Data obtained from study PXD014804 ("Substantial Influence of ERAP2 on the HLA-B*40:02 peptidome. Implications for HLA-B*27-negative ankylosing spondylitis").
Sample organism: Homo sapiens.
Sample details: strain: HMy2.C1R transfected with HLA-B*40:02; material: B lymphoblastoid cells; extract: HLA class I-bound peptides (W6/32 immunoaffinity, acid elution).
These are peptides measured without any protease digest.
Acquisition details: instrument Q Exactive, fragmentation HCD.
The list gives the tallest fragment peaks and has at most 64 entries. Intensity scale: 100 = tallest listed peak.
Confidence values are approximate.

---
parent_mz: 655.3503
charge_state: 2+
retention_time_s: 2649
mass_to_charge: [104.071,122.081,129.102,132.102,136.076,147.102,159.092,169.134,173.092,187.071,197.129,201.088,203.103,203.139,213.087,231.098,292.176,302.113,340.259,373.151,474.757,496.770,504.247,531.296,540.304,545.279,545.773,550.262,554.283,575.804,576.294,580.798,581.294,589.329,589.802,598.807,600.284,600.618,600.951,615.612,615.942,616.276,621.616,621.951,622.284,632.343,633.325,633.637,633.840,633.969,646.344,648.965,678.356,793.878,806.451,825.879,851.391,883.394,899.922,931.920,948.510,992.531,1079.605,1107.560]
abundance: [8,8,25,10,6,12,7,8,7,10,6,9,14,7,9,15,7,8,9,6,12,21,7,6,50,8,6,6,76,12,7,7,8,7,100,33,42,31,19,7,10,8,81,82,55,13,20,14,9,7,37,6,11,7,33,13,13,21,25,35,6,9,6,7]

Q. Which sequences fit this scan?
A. TEYRKKWDAL (prob. 0.99)

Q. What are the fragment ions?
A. 132.10 [y1] | 203.14 [y2] | 504.25 [y4] | 632.34 [y5] | 1079.61 [y8] | 540.30 [y8(2+)] | 231.10 [b2] | 550.26 [b4] | 678.36 [b5] | 806.45 [b6] | 992.53 [b7] | 496.77 [b7(2+)] | 1107.56 [b8] | 554.28 [b8(2+)] | 589.80 [b9(2+)] | 531.30 [y8-H2O(2+)] | 213.09 [b2-H2O] | 545.28 [b8-H2O(2+)] | 545.77 [b8-NH3(2+)] | 580.80 [b9-H2O(2+)] | 581.29 [b9-NH3(2+)] | 203.10 [a2] | 646.34 [p-H2O(2+)] | 187.07 [internal DA] | 302.11 [internal WD] | 373.15 [internal WDA] | 136.08 [imm. Y] | 159.09 [imm. W]

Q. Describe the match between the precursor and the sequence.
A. Error +2.6 ppm vs. calculated m/z 655.3486.

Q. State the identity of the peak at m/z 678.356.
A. The peak at m/z 678.356 is b5: the first 5 residues (TEYRK), charge 1+.

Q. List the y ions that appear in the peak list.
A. y1, y2, y4, y5 and y8.

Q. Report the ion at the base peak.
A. The peak at m/z 589.802 is assigned to b9(2+), which represents the first 9 residues (TEYRKKWDA), charge 2+.